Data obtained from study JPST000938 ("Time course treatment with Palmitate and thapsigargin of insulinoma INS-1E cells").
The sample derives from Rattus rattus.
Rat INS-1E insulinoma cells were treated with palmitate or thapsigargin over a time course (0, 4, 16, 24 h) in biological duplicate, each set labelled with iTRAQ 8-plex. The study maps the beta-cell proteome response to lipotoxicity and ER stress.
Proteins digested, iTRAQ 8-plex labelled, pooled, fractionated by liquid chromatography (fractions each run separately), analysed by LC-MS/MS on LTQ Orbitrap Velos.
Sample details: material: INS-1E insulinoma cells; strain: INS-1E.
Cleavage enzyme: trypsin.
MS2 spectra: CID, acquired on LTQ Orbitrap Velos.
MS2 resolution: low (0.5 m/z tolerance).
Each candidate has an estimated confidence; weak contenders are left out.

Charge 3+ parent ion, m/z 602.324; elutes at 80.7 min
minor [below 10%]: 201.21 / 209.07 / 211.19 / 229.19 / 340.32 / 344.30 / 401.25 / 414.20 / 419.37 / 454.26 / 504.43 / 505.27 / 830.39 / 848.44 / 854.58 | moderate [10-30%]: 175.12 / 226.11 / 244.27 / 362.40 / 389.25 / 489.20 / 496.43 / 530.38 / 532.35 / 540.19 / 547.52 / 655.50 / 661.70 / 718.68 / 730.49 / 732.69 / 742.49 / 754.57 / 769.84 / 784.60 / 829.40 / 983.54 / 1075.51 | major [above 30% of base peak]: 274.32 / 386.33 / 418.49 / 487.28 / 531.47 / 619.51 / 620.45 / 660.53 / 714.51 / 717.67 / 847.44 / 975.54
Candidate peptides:
1) (itraq8)-IIEGLQDLDDDVR, 0.99
Calculated monoisotopic mass: 1803.9521 Da
Matched intensity: 53%
Bonds covered: 12 of 12
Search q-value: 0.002
Precursor neutral mass: 1803.950 Da
Interpreted peaks: y1 at 175.12, y2 at 274.32, y3 at 389.25, b1 at 418.49, b1 13C at 419.37, y4 at 504.43, b2 at 531.47, b2 13C at 532.35, y5 at 619.51, b3 at 660.53, b3 13C at 661.70, b4 at 717.67, b4 13C at 718.68, y6 at 732.69, y7 at 847.44, y7 13C at 848.44, y8 at 975.54